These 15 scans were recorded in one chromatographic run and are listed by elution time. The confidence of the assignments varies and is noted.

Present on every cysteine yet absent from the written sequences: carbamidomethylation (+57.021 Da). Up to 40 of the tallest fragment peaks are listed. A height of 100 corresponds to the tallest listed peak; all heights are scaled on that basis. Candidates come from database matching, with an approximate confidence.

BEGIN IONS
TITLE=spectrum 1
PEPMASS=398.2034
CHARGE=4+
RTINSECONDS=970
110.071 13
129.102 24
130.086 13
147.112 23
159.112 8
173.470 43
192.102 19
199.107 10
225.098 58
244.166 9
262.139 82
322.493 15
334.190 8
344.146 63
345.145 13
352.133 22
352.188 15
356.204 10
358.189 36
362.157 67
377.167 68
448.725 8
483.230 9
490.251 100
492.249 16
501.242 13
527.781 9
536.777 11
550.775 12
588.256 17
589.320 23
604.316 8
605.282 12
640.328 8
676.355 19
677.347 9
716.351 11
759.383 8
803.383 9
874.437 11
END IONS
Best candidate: SHHPEKPTSVLDDK
Assignment confidence: 99%
Fragment assignments: immonium H at 110.07, y1-H2O at 129.10, y1-NH3 at 130.09, y1 at 147.11, internal-PT at 199.11, b2 at 225.10, y2 at 262.14, b3-H2O at 344.15, b3 at 362.16, y3 at 377.17, b8-H2O++ at 448.73, y4 at 490.25, b9++ at 501.24, b10++ at 550.78, b5 at 588.26, y5 at 589.32, internal-PEKPTS at 640.33, y6 at 676.36, b6 at 716.35, y7-H2O at 759.38, y8 at 874.44

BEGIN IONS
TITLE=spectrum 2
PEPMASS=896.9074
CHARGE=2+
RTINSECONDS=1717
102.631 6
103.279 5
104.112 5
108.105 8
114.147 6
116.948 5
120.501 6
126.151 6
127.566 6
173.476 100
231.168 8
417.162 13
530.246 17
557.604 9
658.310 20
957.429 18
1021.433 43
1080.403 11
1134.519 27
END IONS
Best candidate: DTAELQISDDQM(+15.99)ANPK with an M+1 precursor
Assignment confidence: 90%
Fragment assignments: b4 at 417.16, b5 at 530.25, b6 at 658.31, y9-CH4SO at 957.43, y9 at 1021.43, y10 at 1134.52

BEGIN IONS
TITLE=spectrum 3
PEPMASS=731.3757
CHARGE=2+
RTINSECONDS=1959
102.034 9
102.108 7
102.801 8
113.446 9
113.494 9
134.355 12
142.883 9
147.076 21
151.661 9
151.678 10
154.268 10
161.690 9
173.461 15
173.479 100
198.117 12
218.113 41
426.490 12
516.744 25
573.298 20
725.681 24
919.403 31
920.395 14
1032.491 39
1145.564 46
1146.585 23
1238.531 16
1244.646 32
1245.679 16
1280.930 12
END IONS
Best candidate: SSSKPSETDLLVAQ
Assignment confidence: 90%
Fragment assignments: y1 at 147.08, y2 at 218.11, b10++ at 516.74, b11++ at 573.30, b9 at 919.40, b10 at 1032.49, b11 at 1145.56, b12 at 1244.65

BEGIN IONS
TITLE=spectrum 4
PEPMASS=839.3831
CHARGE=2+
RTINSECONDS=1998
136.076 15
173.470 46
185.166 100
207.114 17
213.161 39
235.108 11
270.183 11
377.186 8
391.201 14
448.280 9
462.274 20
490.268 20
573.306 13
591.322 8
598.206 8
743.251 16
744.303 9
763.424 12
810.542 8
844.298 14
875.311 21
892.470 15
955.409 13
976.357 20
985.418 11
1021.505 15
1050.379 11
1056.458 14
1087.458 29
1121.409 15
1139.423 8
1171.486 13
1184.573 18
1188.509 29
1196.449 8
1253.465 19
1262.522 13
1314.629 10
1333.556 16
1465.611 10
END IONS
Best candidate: AYEEYEESEVSTIK with an M+1 precursor
Assignment confidence: 90%
Fragment assignments: immonium Y at 136.08, a2 at 207.11, b2 at 235.11, y4 at 448.28, y7 at 763.42, y8 at 892.47, y9 at 1021.51, y10 at 1184.57

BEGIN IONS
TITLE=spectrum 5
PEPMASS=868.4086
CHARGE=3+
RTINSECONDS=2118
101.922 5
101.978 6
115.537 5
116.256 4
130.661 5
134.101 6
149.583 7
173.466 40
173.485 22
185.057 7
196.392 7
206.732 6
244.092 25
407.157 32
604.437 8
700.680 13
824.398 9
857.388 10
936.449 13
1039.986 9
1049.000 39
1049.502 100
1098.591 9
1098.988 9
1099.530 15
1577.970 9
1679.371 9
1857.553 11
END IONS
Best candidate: DQYVPEHSELDVEKVDVDQETK with an M+1 precursor
Assignment confidence: 35%
Competing matches: DQYVPEHSELDVEKVDVDQ(+0.98)ETK 25%; anything else 40%
The extra dalton could be deamidation or an isotope peak.
Fragment assignments for the first candidate: b2 at 244.09, b3 at 407.16, y18-H2O++ at 1039.99, y18++ at 1049.00, b18++ at 1049.50

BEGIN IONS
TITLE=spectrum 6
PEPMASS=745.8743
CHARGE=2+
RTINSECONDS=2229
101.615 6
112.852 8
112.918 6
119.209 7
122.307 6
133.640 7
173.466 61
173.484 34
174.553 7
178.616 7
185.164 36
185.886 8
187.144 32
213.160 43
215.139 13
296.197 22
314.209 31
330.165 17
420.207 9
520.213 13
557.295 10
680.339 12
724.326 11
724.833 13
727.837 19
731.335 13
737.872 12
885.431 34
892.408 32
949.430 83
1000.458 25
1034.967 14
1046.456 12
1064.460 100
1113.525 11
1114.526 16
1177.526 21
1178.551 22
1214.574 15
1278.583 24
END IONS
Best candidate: LVTIDGPDLM(+15.99)DSAK
Assignment confidence: 99%
Fragment assignments: a2 at 185.16, internal-TI-CO at 187.14, b2 at 213.16, internal-TI at 215.14, b3-H2O at 296.20, b3 at 314.21, internal-TID at 330.17, y4 at 420.21, y6 at 680.34, y9-CH4SO at 885.43, y8 at 892.41, y9 at 949.43, y10-CH4SO at 1000.46, y10-H2O at 1046.46, y10 at 1064.46, y11 at 1177.53, y12 at 1278.58

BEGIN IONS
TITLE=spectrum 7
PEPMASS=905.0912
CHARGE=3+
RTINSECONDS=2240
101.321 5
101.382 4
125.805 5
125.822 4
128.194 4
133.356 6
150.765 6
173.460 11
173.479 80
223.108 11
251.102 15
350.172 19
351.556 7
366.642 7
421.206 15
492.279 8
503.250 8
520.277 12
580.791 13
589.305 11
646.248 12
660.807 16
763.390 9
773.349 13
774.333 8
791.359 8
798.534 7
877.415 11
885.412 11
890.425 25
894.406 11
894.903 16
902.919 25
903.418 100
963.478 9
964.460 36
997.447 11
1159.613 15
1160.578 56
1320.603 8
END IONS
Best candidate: SYVAVDSSVPEGTTCPVSNSSVEN(+0.98)VK
Assignment confidence: 65%
Competing matches: SYVAVDSSVPEGTTCPVSN(+0.98)SSVENVK 15%; anything else 20%
Localization is not certain.
Fragment assignments for the first candidate: a2 at 223.11, b2 at 251.10, b3 at 350.17, b4 at 421.21, a5 at 492.28, b5 at 520.28, y11++ at 580.79, internal-PEGTTC at 646.25, y12++ at 660.81, y7 at 763.39, b8-H2O at 791.36, y8 at 877.42, b9-H2O at 890.43, y17-H2O++ at 894.41, y17-NH3++ at 894.90, y17++ at 903.42, y9 at 964.46, y11 at 1160.58, y12 at 1320.60

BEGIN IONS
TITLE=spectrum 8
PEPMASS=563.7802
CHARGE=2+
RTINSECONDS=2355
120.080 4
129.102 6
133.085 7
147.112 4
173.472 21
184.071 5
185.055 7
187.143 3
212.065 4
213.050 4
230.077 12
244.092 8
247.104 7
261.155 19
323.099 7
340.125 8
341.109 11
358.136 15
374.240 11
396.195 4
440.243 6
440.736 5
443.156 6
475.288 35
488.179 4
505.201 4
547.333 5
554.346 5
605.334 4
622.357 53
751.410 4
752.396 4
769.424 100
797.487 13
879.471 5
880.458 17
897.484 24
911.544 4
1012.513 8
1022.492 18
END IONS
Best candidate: NN(+0.98)QFFTLNK
Assignment confidence: 70%
Competing matches: N(+0.98)NQFFTLNK 25%
Localization is not certain.
Fragment assignments for the first candidate: immonium F at 120.08, y1-H2O at 129.10, y1 at 147.11, b2-H2O at 212.07, b2-NH3 at 213.05, b2 at 230.08, internal-N(+0.98)Q at 244.09, y2 at 261.16, b3-H2O at 340.13, b3-NH3 at 341.11, b3 at 358.14, y3 at 374.24, internal-FFT at 396.20, y7-H2O++ at 440.24, y7-NH3++ at 440.74, y4 at 475.29, b4-NH3 at 488.18, b4 at 505.20, y5-NH3 at 605.33, y5 at 622.36, y6-H2O at 751.41, y6-NH3 at 752.40, y6 at 769.42, y7-H2O at 879.47, y7-NH3 at 880.46, y7 at 897.48, y8 at 1012.51

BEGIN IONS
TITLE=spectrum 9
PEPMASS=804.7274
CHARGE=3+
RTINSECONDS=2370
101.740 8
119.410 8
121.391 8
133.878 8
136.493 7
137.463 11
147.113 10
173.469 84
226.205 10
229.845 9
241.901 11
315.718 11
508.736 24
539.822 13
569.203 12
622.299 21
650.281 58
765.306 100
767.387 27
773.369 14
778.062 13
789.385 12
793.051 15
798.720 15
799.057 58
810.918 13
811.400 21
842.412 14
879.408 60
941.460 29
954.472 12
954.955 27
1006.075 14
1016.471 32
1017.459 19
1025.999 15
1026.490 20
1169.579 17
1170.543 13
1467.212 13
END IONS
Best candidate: RVAEEEQVLDNLHSATDAASEK
Assignment confidence: 90%
Fragment assignments: y1 at 147.11, y10++ at 508.74, y12++ at 622.30, b13++ at 767.39, precursor-H2O+++ at 798.72, precursor-NH3+++ at 799.06, b7 at 842.41, y9 at 879.41, b8 at 941.46, b17++ at 954.47, y10 at 1016.47, b10 at 1169.58

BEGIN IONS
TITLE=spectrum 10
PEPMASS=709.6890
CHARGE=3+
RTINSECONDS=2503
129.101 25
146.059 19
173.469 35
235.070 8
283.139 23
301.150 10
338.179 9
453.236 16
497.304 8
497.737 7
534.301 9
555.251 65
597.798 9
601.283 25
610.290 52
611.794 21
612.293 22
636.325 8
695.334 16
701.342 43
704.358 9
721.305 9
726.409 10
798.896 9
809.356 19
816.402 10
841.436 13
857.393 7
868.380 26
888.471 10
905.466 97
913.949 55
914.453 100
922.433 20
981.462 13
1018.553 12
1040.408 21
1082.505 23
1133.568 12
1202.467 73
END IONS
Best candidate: N(+0.98)GKPVSSWHDIPLYANAEK
Assignment confidence: 85%
Competing matches: anything else 15%
Fragment assignments: y1-H2O at 129.10, b3-H2O at 283.14, b3 at 301.15, y8++ at 453.24, b9++ at 497.74, b10++ at 555.25, b11++ at 611.79, b11++ isotope at 612.29, y6 at 695.33, y8 at 905.47, y16++ at 913.95, y16++ isotope at 914.45, y9 at 1018.55, y10 at 1133.57

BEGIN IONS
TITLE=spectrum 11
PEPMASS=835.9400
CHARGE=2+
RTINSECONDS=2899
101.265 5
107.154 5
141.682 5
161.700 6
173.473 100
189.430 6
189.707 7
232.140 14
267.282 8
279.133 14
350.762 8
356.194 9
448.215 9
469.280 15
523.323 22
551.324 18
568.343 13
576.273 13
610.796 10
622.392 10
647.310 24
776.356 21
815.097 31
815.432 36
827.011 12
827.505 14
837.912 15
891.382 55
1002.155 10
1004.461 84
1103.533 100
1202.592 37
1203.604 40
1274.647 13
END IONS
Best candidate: GLLNAVVIDEAQTN(+0.98)GR
Assignment confidence: 98%
Fragment assignments: y2 at 232.14, y4 at 448.22, b5 at 469.28, b6-NH3 at 551.32, b6 at 568.34, y5 at 576.27, y6 at 647.31, y7 at 776.36, y8 at 891.38, y9 at 1004.46, y10 at 1103.53, y11 at 1202.59, y11 isotope at 1203.60

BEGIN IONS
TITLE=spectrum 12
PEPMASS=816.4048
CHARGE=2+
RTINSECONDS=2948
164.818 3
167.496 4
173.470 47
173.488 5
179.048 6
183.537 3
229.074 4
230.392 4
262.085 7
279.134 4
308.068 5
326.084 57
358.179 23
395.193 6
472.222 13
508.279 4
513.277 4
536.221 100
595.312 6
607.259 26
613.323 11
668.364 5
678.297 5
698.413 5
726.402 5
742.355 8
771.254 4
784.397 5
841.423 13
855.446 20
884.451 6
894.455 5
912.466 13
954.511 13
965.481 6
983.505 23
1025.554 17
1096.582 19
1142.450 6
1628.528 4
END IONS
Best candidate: IPESVSLEVAAPIM(+15.99)C
Assignment confidence: 99%
Fragment assignments: y1 at 179.05, y2-CH4SO at 262.09, y2 at 326.08, internal-PIM(+15.99) at 358.18, y4-CH4SO at 472.22, b5-H2O at 508.28, y4 at 536.22, b6-H2O at 595.31, y5 at 607.26, b6 at 613.32, y6 at 678.30, a7 at 698.41, b7 at 726.40, b8 at 855.45, b9 at 954.51, b10 at 1025.55, b11 at 1096.58

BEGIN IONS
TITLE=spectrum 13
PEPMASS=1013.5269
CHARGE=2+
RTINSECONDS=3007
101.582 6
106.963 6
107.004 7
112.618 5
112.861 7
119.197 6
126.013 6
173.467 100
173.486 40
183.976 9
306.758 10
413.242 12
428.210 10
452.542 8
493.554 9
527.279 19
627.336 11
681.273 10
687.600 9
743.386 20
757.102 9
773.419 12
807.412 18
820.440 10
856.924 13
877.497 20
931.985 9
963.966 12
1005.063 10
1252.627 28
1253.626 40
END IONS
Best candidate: VDVVNVFPHQFPEDIAAK with an M+1 precursor
Assignment confidence: 60%
Competing matches: anything else 40%
Fragment assignments: b4 at 413.24, b5 at 527.28, y7 at 743.39, b7 at 773.42, y11 at 1252.63, y11 isotope at 1253.63

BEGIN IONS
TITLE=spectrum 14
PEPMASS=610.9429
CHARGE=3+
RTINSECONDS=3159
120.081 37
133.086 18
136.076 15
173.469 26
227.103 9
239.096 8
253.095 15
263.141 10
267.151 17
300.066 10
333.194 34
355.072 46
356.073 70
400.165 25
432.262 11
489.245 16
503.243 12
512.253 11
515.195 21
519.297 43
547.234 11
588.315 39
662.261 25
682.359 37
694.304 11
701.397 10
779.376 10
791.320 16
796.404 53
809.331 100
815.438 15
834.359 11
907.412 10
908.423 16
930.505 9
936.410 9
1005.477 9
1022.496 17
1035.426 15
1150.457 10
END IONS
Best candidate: FFDHFDPENYSVWK
Assignment confidence: 99%
Fragment assignments: immonium F at 120.08, immonium Y at 136.08, internal-PE at 227.10, internal-DH at 253.10, a2 at 267.15, y2 at 333.19, internal-FDH at 400.17, y3 at 432.26, y8-NH3++ at 503.24, internal-DHFD at 515.20, y4 at 519.30, b4 at 547.23, y5 at 682.36, b5 at 694.30, y6-NH3 at 779.38, b6-H2O at 791.32, y6 at 796.40, b6 at 809.33, y7-NH3 at 908.42, y8-NH3 at 1005.48, y8 at 1022.50, b8 at 1035.43

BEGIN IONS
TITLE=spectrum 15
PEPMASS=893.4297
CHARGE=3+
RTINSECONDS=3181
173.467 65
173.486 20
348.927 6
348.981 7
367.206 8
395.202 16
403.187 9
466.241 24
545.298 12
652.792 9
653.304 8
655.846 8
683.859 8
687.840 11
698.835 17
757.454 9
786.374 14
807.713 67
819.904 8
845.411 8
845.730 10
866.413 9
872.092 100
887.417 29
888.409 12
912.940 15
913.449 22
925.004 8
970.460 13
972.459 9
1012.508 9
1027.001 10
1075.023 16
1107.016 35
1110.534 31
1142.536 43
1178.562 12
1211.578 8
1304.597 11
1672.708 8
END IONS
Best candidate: GSIHACLDSVIEPVNCM(+15.99)LVELQR + a sodium ion in place of a proton (+21.982 Da) (site open)
Assignment confidence: 40%
Competing matches: anything else 60%
Fragment assignments: a4 at 367.21, b4 at 395.20, b5 at 466.24, y4 at 545.30, b12++ at 652.79, y11-CH4SO++ at 655.85, y11++ at 687.84, y6 at 757.45, y20+++ at 807.71, y13++ at 819.90, y21+++ at 845.41, precursor-CH4SO+++ at 872.09, precursor-H2O+++ at 887.42, y15++ at 912.94, y15++ isotope at 913.45, y16++ at 970.46, y17++ at 1027.00, y18-CH4SO++ at 1075.02, y18++ at 1107.02, y19-CH4SO++ at 1110.53, y19++ at 1142.54, y9 at 1178.56, b12 at 1304.60

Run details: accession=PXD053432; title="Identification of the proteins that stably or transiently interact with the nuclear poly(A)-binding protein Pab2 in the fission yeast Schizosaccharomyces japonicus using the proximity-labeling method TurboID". Taxon: Schizosaccharomyces japonicus. Sample details: material: vegetative cells; genotype: parental strain (untagged); treatment: no bait (parental control); extract: streptavidin enrichment of biotinylated proteins. The digesting enzyme was trypsin. How were the spectra acquired? On Orbitrap Fusion, using HCD.